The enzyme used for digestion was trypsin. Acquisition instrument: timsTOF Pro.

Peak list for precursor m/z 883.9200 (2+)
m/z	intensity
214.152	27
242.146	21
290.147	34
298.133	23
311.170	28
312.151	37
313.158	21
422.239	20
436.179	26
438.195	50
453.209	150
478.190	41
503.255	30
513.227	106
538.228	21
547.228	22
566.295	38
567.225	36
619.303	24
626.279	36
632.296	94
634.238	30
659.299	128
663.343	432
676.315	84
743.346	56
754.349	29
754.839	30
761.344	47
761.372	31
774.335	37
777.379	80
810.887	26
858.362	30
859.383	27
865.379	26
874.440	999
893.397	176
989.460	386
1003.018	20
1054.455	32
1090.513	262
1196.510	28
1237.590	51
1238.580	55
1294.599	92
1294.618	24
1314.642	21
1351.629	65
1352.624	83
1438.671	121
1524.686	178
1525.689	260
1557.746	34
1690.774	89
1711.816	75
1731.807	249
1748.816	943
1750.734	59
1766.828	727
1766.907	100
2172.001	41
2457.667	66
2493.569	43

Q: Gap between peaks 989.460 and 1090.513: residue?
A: Peak-to-peak difference 101.053; matches threonine (T), residue mass 101.048.

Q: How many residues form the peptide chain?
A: 16 residues long.

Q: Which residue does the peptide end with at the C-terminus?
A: R, arginine.

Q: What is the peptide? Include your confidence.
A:
1. QLSSGGFTDPNPLYDR 0.99

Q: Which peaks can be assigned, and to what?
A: 290.147 is y2; 453.209 is y3; 566.295 is y4; 663.343 is y5; 777.379 is y6; 874.440 is y7; 989.460 is y8; 1090.513 is y9; 1237.590 is y10; 619.303 is y10^2; 1294.599 is y11; 1351.629 is y12; 676.315 is y12^2; 1438.671 is y13; 1525.689 is y14; 242.146 is b2; 893.397 is b9; 1314.642 is b13; 436.179 is y3-NH3; 754.349 is y14-H2O^2; 754.839 is y14-NH3^2; 810.887 is y15-H2O^2; 311.170 is b3-H2O; 312.151 is b3-NH3; 513.227 is b6-NH3; 761.344 is b8-NH3; 214.152 is a2; 1766.828 is parent; 422.239 is int(PNPL); 1352.624 is y12 M+1

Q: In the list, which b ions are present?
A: b2, b9 and b13.

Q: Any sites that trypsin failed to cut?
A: It has none.

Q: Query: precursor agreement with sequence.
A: Referenced to the computed m/z of 883.9208, the error is -1.0 ppm.